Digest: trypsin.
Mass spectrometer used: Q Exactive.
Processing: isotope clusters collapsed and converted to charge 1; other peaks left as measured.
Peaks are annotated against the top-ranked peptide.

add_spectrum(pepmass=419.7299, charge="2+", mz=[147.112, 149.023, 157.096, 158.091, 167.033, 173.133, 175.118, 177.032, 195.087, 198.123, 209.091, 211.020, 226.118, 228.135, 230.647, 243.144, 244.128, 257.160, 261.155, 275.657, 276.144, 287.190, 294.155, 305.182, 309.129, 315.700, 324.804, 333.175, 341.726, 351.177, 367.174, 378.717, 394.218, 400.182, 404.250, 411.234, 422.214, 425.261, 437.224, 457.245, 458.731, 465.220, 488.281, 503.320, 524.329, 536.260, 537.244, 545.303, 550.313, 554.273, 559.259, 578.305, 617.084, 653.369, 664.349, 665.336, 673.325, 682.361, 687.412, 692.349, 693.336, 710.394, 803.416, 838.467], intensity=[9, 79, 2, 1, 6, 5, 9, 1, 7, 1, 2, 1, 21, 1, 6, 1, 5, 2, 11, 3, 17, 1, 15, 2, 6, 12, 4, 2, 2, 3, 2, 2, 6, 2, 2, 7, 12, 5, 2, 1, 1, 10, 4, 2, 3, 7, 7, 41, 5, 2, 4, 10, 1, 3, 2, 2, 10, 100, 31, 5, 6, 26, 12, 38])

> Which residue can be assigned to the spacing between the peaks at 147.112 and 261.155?
gap=114.043; residue=asparagine (N); residue mass=114.043

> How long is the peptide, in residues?
9 residues in total.

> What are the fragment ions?
y(1): 147.112
y(2): 261.155
y(5): 488.281
y(6): 545.303
y(7): 682.361
b(2): 157.096
b(3): 294.155
b(4): 351.177
b(6): 465.220
b(7): 578.305
b(8): 692.349
y(2)-H2O: 243.144
y(2)-NH3: 244.128
y(7)-NH3: 665.336
y(7)-NH3++: 333.175
b(3)-H2O: 276.144
a(6): 437.224
a(8): 664.349
internal GGL: 228.135
internal HGGG: 309.129

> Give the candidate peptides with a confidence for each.
GVHGGGLNK
Confidence: near certain

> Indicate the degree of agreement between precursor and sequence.
Calc. m/z 419.7301, error -0.5 ppm.

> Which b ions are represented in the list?
b2, b3, b4, b6, b7 and b8.

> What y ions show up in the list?
y1, y2, y5, y6 and y7.

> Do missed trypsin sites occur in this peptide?
It has none.